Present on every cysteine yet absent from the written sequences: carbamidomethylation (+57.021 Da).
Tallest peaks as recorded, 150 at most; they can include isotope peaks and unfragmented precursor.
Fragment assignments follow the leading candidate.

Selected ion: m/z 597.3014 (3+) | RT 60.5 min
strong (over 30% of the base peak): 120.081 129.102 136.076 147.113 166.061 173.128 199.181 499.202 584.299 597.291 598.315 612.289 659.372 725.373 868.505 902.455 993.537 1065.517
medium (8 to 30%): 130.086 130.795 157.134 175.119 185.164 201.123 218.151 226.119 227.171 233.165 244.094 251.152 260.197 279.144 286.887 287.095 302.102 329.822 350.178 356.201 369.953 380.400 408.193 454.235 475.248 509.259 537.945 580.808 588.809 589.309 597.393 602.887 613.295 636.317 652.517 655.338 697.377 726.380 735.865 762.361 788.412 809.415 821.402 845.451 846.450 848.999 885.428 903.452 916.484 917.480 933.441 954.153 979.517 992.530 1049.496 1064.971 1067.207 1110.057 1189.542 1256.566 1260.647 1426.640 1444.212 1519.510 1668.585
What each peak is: y1 147.11 | y2 260.20 | y6 659.37 | y7 788.41 | y8 902.46 | y9 1065.52 | b4 499.20 | b5 612.29 | b6 725.37 | y1-H2O 129.10 | y1-NH3 130.09 | y8-NH3 885.43 | a5 584.30 | a6 697.38 | imm. Y 136.08 | b5+i 613.30 | b6+i 726.38 | y8+i 903.45
Best match: (+27.99)-RGPCIIYNEDNGIIK
How sure: 0.85
Other contenders: something else (confidence 0.15)
Modified residues: formylation on the N-terminus; Chemical formula: C77H124N22O25S; Matched intensity: 39%; Bond coverage: 8 of 14; Source protein: Large ribosomal subunit protein uL4 (Rpl4, Q9D8E6); Precursor neutral mass: 1788.882 Da; Residues whose order the peaks leave open: R1-C4, D10-I13

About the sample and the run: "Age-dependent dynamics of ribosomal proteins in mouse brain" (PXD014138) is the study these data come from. The sample was obtained from Mus musculus. The sample: strain: CD-1 IGS. Digest: trypsin. MS/MS acquired on Orbitrap Fusion.